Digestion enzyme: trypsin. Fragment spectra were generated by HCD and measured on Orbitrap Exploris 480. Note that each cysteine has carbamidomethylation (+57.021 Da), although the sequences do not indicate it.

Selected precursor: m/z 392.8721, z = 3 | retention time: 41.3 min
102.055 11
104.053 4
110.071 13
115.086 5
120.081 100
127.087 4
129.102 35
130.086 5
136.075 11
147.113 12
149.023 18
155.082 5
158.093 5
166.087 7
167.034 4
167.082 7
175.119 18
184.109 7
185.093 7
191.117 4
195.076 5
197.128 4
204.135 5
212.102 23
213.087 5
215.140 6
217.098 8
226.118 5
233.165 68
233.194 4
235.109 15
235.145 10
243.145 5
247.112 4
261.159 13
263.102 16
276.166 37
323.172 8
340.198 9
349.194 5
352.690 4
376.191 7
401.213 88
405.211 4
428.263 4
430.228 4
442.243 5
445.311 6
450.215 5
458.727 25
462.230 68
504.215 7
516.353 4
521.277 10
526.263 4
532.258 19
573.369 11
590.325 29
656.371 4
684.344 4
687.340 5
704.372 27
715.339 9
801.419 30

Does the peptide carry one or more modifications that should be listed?
No, nothing to report.

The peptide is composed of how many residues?
Residues: 10.

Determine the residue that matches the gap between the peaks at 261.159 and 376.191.
Delta = 115.032; match: aspartate (D) (residue mass 115.027).

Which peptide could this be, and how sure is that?
* LFDPNKGETR (confidence 0.99)

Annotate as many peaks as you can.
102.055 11 Imm-E
104.053 4 ?
110.071 13 ?
115.086 5 ?
120.081 100 Imm-F
127.087 4 ?
129.102 35 ?
130.086 5 ?
136.075 11 ?
147.113 12 ?
149.023 18 ?
155.082 5 ?
158.093 5 y(1)-17
166.087 7 ?
167.034 4 ?
167.082 7 ?
175.119 18 y(1)
184.109 7 internal-PN-28
185.093 7 internal-DP-28
191.117 4 ?
195.076 5 ?
197.128 4 ?
204.135 5 ?
212.102 23 internal-PN
213.087 5 internal-DP
215.140 6 ?
217.098 8 ?
226.118 5 ?
233.165 68 a(2)
233.194 4 ?
235.109 15 internal-FD-28
235.145 10 ?
243.145 5 b(2)-18
247.112 4 ?
261.159 13 b(2)
263.102 16 internal-FD
276.166 37 y(2)
323.172 8 ?
340.198 9 internal-PNK
349.194 5 ?
352.690 4 y(6)^2
376.191 7 b(3)
401.213 88 y(7)^2
405.211 4 y(3)
428.263 4 ?
430.228 4 ?
442.243 5 ?
445.311 6 ?
450.215 5 y(8)-17^2
458.727 25 y(8)^2
462.230 68 y(4)
504.215 7 ?
516.353 4 ?
521.277 10 ?
526.263 4 internal-PNKGE
532.258 19 y(9)^2
573.369 11 ?
590.325 29 y(5)
656.371 4 ?
684.344 4 ?
687.340 5 y(6)-17
704.372 27 y(6)
715.339 9 ?
801.419 30 y(7)
Likely interfering peptide: VM[+15.9949]EQVGAGIKK, charge 3, m/z 392.55; its peaks: y(1) 147.113, b(2) 247.112, y(4) 445.311, b(4) 504.215, y(5) 516.353, y(6) 573.369